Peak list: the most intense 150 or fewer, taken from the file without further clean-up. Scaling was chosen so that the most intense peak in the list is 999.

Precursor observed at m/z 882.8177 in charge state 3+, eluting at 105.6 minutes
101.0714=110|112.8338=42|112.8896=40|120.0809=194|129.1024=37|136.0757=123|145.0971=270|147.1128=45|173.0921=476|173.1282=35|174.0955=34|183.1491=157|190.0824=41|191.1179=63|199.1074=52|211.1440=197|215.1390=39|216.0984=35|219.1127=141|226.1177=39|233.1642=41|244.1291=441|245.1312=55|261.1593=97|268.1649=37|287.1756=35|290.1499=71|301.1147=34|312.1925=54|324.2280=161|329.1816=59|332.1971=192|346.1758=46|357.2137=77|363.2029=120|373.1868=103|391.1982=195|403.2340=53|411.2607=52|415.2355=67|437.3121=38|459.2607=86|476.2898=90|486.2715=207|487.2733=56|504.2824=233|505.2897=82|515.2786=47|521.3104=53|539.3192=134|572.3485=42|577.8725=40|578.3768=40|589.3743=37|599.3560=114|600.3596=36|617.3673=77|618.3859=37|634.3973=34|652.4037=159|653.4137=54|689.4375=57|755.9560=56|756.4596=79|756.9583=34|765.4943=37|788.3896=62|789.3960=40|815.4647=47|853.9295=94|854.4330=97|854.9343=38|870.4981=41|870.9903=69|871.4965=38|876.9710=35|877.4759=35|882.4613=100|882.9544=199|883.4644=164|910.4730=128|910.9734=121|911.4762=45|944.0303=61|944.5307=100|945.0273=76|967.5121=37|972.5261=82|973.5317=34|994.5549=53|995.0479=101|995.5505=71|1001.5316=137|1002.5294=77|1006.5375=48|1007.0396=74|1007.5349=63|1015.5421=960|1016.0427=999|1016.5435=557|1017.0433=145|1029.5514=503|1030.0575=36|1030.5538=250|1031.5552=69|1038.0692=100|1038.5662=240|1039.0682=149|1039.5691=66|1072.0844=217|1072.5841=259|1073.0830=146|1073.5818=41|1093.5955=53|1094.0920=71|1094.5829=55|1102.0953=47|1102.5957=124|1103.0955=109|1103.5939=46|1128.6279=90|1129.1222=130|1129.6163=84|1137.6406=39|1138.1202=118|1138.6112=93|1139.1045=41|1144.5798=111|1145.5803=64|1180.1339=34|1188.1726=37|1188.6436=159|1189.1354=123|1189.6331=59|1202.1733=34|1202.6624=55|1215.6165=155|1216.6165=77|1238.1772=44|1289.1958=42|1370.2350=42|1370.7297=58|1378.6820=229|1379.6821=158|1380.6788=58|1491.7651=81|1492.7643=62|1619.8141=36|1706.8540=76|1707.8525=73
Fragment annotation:
m/z 147.1128: y1
m/z 972.5261: y9
m/z 1029.5514: y10
m/z 515.2786: y10^2
m/z 1144.5798: y11
m/z 1215.6165: y12
m/z 1378.6820: y13
m/z 1491.7651: y14
m/z 1619.8141: y15
m/z 1706.8540: y16
m/z 853.9295: y16^2
m/z 910.4730: y17^2
m/z 1015.5421: y19^2
m/z 1072.0844: y20^2
m/z 1128.6279: y21^2
m/z 173.0921: b2
m/z 244.1291: b3
m/z 391.1982: b4
m/z 504.2824: b5
m/z 617.3673: b6
m/z 129.1024: y1-18
m/z 1006.5375: y19-18^2
m/z 226.1177: b3-18
m/z 373.1868: b4-18
m/z 486.2715: b5-18
m/z 599.3560: b6-18
m/z 145.0971: a2
m/z 363.2029: a4
m/z 476.2898: a5
m/z 589.3743: a6
m/z 183.1491: int(LP-28)
m/z 191.1179: int(AF-28)
m/z 211.1440: int(LP)
m/z 216.0984: int(SQ)
m/z 219.1127: int(AF)
m/z 233.1642: int(FL-28)
m/z 261.1593: int(FL)
m/z 290.1499: int(AAF)
m/z 324.2280: int(LLP)
m/z 329.1816: int(LSQ)
m/z 332.1971: int(AFL)
m/z 403.2340: int(AAFL)
m/z 411.2607: int(PILS)
m/z 437.3121: int(LLPI)
m/z 539.3192: int(PILSQ)
m/z 652.4037: int(PILSQI)
m/z 101.0714: imm(Q)
m/z 120.0809: imm(F)
m/z 136.0757: imm(Y)
m/z 174.0955: b2+i
m/z 245.1312: b3+i
m/z 487.2733: b5-18+i
m/z 505.2897: b5+i
m/z 600.3596: b6-18+i
m/z 854.4330: y16^2+i
m/z 854.9343: y16^2+2i
m/z 910.9734: y17^2+i
m/z 911.4762: y17^2+2i
m/z 973.5317: y9+i
m/z 1007.0396: y19-18^2+i
m/z 1007.5349: y19-18^2+2i
m/z 1016.0427: y19^2+i
m/z 1016.5435: y19^2+2i
m/z 1017.0433: y19^2+3i
m/z 1030.5538: y10+i
m/z 1031.5552: y10+2i
m/z 1072.5841: y20^2+i
m/z 1073.0830: y20^2+2i
m/z 1073.5818: y20^2+3i
m/z 1129.1222: y21^2+i
m/z 1129.6163: y21^2+2i
m/z 1145.5803: y11+i
m/z 1216.6165: y12+i
m/z 1379.6821: y13+i
m/z 1380.6788: y13+2i
m/z 1492.7643: y14+i
m/z 1707.8525: y16+i
Putative peptide: TAAFLLPILSQIYADGPGEALRAMK
Probability: 0.99
Formula: C121H196N30O34S
Theoretical neutral mass: 2645.4251 Da
Precursor mass error: +2.3 ppm
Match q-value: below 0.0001
Source protein: ATP-dependent RNA helicase DDX3X (Ddx3x, Q62167)
Organism: Mus musculus
Residues the ladder does not order: T1-A2, P7-I8, P17-M24

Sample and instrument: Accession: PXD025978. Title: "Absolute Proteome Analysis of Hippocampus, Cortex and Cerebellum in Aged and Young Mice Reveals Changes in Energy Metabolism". The analysed material came from Mus musculus. Sample details: strain: C57BL/10J; extract: SDS lysate, MED FASP LysC and trypsin digest. Protein digestion was performed with trypsin. Fragmentation by HCD; spectra measured on Q Exactive HF.